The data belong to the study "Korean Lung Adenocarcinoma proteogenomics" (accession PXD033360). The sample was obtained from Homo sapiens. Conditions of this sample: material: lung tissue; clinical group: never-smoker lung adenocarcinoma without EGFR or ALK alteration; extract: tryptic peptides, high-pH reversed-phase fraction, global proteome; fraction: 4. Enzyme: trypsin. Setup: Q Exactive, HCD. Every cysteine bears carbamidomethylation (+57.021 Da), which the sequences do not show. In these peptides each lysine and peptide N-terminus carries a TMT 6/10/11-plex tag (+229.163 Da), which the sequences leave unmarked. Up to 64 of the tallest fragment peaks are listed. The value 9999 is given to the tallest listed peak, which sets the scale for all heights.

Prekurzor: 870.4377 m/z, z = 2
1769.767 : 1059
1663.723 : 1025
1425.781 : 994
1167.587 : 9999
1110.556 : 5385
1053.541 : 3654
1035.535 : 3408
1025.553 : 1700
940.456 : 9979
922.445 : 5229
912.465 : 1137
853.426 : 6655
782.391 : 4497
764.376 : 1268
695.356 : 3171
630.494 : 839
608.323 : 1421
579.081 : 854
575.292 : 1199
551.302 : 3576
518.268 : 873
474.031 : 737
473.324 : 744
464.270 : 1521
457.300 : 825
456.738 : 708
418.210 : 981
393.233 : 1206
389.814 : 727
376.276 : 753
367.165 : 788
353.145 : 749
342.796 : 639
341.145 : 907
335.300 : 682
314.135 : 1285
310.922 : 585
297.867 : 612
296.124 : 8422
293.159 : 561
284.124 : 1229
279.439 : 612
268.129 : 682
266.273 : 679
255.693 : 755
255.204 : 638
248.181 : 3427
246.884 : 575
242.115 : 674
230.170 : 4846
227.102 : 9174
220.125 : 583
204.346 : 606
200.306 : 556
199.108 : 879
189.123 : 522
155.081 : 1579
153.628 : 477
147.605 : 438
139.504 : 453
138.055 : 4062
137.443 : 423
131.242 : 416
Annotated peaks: 189.123 y2, 393.233 b1, 464.270 b2, 551.302 b3, 608.323 b4, 695.356 b5, 782.391 b6, 853.426 b7, 940.456 b8, 1053.541 b9, 1110.556 b10, 1167.587 b11, 764.376 b6-18, 922.445 b8-18, 1035.535 b9-18, 912.465 a8, 1025.553 a9, 155.081 internal GP, 199.108 internal PE-28, 227.102 internal PE, 284.124 internal GPE, 296.124 internal PES-18, 314.135 internal PES, 341.145 internal GGPE, 230.170 intact tag
First choice: YASGSSASLGGPESAVA
Confidence in the match: firm
Modified residues: only the fixed ones
Precursor mass error: +1.8 ppm
Explained intensity: 74%
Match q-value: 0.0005
From protein: Plectin (PLEC, Q15149)
Taxon: Homo sapiens
Neutral mass: 1738.861 Da